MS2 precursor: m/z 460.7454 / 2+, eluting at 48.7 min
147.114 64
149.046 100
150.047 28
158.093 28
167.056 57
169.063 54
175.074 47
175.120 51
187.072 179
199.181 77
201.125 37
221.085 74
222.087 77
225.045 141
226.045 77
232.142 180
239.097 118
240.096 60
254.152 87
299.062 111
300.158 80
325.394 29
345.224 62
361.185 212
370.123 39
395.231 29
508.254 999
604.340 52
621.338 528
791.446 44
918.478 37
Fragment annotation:
- 175.120: y1
- 232.142: y2
- 361.185: y3
- 508.254: y4
- 621.338: y5
- 791.446: y7
- 187.072: b2
- 300.158: b3
- 158.093: y1-NH3
- 169.063: b2-H2O
- 395.231: b4-H2O
ID: EGLLFEGR - 0.99
Modified residues: none
Mass error: -0.1 ppm
Bond coverage: 7 of 7
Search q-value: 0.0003
Protein: Hexokinase-1 (HK1, P19367)
Residues: 316-323
Species: Homo sapiens
Precursor neutral mass: 919.476 Da

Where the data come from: In terms of species, the sample is from Homo sapiens. Experimental condition: material: laser-microdissected glomeruli (FFPE kidney biopsy); clinical group: dense deposit disease. Enzyme used for proteolysis: trypsin.